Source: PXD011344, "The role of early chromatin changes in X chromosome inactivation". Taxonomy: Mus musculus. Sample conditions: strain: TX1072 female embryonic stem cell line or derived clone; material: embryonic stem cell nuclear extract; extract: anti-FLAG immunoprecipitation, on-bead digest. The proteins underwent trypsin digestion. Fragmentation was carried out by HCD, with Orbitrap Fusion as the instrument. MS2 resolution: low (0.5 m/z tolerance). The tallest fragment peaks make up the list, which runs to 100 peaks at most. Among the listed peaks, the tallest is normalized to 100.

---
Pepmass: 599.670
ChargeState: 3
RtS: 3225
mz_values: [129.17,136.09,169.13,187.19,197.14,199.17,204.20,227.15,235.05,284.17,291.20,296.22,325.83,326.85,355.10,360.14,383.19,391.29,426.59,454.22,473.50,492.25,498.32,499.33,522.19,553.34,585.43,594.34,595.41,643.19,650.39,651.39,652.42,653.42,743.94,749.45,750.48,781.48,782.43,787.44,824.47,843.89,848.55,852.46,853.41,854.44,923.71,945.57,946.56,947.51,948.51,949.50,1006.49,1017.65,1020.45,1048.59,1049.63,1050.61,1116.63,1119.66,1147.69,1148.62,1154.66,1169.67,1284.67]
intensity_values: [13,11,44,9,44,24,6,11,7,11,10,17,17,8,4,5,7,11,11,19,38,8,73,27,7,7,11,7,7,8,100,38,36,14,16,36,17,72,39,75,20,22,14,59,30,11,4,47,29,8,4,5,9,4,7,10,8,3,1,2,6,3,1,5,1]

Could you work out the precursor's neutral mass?
1795.988 Da, which is the difference m/z − 1.00728 multiplied by 3.

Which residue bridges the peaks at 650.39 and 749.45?
The spacing of 99.06 matches valine (V), whose residue mass is 99.07.

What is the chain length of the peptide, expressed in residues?
Residue count: 17.

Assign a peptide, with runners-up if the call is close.
RLLDPGEAPVVPVYSGK 0.99

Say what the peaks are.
{"a1 or y1-H2O": 129.17, "imm. Y": 136.09, "y2-NH3": 187.19, "y2": 204.20, "y3": 291.20, "y6++": 325.83, "b3": 383.19, "b7++": 391.29, "b8++": 426.59, "y4": 454.22, "y9++": 473.50, "b4": 498.32, "b4 isotope": 499.33, "y5": 553.34, "b5": 595.41, "y6": 650.39, "y6 isotope": 651.39, "y7": 749.45, "y7 isotope": 750.48, "b7": 781.48, "b7 isotope": 782.43, "y8": 848.55, "b8": 852.46, "b8 isotope": 853.41, "y9": 945.57, "y9 isotope": 946.56, "b9": 949.50, "b10": 1048.59, "b10 isotope": 1049.63, "b11": 1147.69, "b11 isotope": 1148.62}

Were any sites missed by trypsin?
1 skipped, after R1.

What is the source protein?
NFATC2-interacting protein (Nfatc2ip, O09130), residues 104 to 120.